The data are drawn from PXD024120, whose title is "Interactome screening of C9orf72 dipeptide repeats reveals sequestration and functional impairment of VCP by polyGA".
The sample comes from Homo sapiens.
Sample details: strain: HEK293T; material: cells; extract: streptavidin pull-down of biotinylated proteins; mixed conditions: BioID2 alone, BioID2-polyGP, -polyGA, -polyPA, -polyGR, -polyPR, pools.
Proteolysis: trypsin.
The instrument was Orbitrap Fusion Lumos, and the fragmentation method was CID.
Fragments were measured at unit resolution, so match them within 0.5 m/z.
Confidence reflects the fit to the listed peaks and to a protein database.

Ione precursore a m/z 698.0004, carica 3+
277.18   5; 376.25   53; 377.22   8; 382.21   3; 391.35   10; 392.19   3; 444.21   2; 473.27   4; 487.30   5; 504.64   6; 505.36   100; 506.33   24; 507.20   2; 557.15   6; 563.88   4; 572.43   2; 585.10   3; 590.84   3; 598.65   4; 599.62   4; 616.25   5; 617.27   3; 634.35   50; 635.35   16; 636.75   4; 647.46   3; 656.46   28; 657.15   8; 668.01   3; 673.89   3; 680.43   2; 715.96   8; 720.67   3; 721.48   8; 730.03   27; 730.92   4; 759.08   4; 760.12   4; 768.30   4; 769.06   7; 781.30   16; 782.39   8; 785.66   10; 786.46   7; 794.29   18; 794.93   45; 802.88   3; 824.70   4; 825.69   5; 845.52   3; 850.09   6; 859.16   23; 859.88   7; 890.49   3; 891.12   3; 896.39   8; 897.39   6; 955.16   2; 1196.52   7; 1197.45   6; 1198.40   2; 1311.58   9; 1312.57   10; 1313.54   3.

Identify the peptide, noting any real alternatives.
LAQMISDHNDADFEEK(tmt)
Probability: 0.99
Competing matches: none

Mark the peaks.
{"y1": 376.25, "y1 13C": 377.22, "y4²⁺": 391.35, "b4": 444.21, "y2-H2O": 487.30, "y2": 505.36, "y2 13C": 506.33, "y3": 634.35, "y3 13C": 635.35, "b12²⁺": 656.46, "b13²⁺": 730.03, "y11²⁺": 768.30, "y4": 781.30, "y4 13C": 782.39, "b14-H2O²⁺ or b14-NH3²⁺": 785.66, "b14²⁺": 794.29, "b15²⁺": 859.16, "y13²⁺": 890.49, "y5 or b8": 896.39, "b12": 1311.58}

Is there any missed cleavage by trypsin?
No.

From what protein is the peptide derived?
Ubiquitin-associated protein 2-like (UBAP2L, Q14157), residues 38 to 53.

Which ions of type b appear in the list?
b4, b12, b13, b14 and b15.

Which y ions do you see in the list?
y1, y2, y3, y4, y11 and y13.